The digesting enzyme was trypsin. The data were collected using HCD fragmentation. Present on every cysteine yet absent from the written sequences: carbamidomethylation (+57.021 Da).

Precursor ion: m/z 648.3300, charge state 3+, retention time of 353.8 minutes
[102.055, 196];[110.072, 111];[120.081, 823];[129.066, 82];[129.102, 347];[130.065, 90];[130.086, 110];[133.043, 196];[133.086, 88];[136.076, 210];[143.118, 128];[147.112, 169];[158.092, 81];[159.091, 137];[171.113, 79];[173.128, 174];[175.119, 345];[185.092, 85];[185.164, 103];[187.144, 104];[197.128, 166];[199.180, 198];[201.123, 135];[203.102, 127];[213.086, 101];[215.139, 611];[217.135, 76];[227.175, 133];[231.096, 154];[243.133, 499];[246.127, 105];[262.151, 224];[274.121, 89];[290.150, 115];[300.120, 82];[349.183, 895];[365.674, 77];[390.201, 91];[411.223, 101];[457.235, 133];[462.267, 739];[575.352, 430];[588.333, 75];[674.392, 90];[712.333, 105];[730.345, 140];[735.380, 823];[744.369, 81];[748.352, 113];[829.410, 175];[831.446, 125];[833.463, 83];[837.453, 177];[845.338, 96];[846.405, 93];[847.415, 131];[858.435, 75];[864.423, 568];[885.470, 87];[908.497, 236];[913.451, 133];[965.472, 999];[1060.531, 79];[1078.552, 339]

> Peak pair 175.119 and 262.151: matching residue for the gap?
Gap: 87.032 | Match: serine (S) | Residue mass: 87.032

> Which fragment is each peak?
y1 +R (175.119), y2 +S (262.151), y3 +S (349.183), y4 +I (462.267), y5 +L (575.352), y6 +C (735.380), y7 +E (864.423), y8 +T (965.472), y9 +I (1078.552), b2 +LE (243.133), b3 +F (390.201), y1-NH3 (158.092), y7-H2O (846.405), b7-H2O (748.352), b8-H2O (847.415), a2 (215.139), int(IS-CO) (173.128), int(TT-H2O) (185.092), int(LI-CO) (199.180), int(IS) (201.123), int(TT) (203.102), int(TE-H2O) (213.086), int(LI) (227.175), int(TE) (231.096), int(CL-CO) (246.127), int(CL) (274.121), imm E (102.055), imm F (120.081), imm C(cam) (133.043)

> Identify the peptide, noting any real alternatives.
* LEFSTTSVITECLISSR	high

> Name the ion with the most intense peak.
m/z: 965.472 | Ion: y8 | Description: the last 8 residues (TECLISSR), charge 1+